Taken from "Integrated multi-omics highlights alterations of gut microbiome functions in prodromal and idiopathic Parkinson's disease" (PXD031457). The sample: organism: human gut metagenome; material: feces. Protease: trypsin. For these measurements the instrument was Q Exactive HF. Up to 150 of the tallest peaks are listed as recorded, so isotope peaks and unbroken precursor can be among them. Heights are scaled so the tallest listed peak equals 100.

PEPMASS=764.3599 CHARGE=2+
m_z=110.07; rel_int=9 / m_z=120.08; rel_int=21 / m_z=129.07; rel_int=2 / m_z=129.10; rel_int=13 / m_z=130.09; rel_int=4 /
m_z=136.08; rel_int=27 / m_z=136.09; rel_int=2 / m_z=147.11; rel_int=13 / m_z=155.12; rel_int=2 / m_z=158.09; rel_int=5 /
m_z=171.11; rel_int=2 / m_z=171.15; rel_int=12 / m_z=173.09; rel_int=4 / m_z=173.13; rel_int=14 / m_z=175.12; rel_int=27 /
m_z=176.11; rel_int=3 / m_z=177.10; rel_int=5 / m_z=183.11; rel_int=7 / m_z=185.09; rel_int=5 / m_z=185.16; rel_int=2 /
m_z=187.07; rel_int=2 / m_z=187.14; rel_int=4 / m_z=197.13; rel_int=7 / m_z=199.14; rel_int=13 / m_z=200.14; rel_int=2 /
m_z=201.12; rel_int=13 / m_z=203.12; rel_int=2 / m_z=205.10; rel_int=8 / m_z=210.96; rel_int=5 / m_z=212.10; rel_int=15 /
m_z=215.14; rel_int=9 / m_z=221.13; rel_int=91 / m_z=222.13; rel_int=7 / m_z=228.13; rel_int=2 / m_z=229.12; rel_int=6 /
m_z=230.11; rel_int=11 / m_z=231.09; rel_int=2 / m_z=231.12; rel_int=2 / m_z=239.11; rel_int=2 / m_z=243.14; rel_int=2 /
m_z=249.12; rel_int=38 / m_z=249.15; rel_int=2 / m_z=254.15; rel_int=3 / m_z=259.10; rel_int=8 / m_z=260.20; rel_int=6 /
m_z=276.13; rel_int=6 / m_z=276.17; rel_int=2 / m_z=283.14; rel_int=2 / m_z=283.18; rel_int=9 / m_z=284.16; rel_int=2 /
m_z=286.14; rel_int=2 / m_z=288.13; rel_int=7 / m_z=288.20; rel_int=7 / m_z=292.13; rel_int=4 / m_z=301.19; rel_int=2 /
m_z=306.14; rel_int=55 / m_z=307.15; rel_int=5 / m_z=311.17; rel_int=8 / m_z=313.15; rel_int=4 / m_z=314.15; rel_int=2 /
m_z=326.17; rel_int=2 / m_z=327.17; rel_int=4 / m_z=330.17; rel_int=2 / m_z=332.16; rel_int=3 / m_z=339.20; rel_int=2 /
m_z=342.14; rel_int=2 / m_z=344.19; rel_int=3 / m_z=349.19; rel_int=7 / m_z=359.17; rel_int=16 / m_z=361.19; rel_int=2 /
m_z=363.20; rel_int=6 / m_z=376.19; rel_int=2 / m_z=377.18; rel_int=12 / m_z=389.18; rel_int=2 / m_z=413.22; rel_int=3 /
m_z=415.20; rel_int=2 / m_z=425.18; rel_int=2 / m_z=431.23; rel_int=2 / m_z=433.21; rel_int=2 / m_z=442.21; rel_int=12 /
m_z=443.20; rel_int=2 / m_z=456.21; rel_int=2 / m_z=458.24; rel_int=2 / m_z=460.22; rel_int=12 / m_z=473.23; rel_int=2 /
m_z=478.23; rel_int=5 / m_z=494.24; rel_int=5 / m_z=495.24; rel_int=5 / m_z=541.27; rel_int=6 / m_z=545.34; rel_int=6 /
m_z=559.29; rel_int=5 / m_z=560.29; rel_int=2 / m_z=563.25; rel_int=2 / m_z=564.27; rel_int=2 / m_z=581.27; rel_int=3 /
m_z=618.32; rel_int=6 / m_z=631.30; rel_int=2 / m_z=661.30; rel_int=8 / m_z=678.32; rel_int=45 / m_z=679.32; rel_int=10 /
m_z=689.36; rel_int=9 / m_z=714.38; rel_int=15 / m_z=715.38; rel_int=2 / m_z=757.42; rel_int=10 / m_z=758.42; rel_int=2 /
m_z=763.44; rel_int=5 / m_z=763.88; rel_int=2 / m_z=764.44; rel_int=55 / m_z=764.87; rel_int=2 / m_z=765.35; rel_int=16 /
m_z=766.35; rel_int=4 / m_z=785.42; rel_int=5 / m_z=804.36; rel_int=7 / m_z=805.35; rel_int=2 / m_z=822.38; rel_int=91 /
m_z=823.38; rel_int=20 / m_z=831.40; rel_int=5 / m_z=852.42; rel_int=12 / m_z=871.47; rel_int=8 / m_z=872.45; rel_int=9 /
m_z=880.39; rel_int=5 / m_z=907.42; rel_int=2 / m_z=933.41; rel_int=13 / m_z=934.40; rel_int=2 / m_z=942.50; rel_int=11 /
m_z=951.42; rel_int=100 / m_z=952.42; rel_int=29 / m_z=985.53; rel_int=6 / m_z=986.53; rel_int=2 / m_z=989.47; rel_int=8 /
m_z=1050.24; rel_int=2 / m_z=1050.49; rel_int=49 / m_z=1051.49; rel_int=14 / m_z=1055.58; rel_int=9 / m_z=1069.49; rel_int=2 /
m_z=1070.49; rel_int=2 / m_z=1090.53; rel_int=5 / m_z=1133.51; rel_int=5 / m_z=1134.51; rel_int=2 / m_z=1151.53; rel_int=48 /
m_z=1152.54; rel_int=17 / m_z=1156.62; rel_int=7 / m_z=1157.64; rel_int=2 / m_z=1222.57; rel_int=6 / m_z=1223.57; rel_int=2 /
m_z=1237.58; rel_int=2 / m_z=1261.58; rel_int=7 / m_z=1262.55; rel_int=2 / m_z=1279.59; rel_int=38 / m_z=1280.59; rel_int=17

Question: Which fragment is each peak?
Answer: y1 at 175.12, y2 at 276.17, y3 at 363.20, y4 at 494.24, y5 at 581.27, y6 at 678.32, y8 at 822.38, y9 at 951.42, y10 at 1050.49, y11 at 1151.53, y12 at 1222.57, y13 at 1279.59, b2 at 249.12, b3 at 306.14, b4 at 377.18, b5 at 478.23, y1-NH3 at 158.09, y6-NH3 at 661.30, y8-H2O at 804.36, y8-NH3 at 805.35, y9-H2O at 933.41, y13-H2O at 1261.58, y13-H2O(2+) at 631.30, b3-H2O at 288.13, b4-H2O at 359.17, b5-H2O at 460.22, b6-H2O at 559.29, a2 at 221.13, a4 at 349.19, GA internal at 129.07, AT internal at 173.09, TV-CO internal at 173.13, FG-CO internal at 177.10, TV-H2O internal at 183.11, SP internal at 185.09, EG internal at 187.07, TV internal at 201.12, FG internal at 205.10, GAT-H2O internal at 212.10, VE internal at 229.12, GAT internal at 230.11, FGA internal at 276.13, VEG internal at 286.14, immonium F at 120.08, a2 M+1 at 222.13, GAT internal M+1 at 231.12, b3 M+1 at 307.15, b6-H2O M+1 at 560.29, y6 M+1 at 679.32, y8 M+1 at 823.38, y9 M+1 at 952.42, y10 M+1 at 1051.49, y11 M+1 at 1152.54, y12 M+1 at 1223.57, y13 M+1 at 1280.59

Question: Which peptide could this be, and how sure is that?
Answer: {"TFGATVEGSPSMSTR": "99%"}

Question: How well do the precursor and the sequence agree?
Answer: Calc. m/z 764.3590, error +1.1 ppm.

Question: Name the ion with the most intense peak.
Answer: The peak at m/z 951.42 belongs to y9, i.e. the last 9 residues (EGSPSMSTR), charge 1+.

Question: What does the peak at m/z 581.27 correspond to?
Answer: The ion y5 gives the peak at m/z 581.27; it corresponds to the last 5 residues (SMSTR), charge 1+.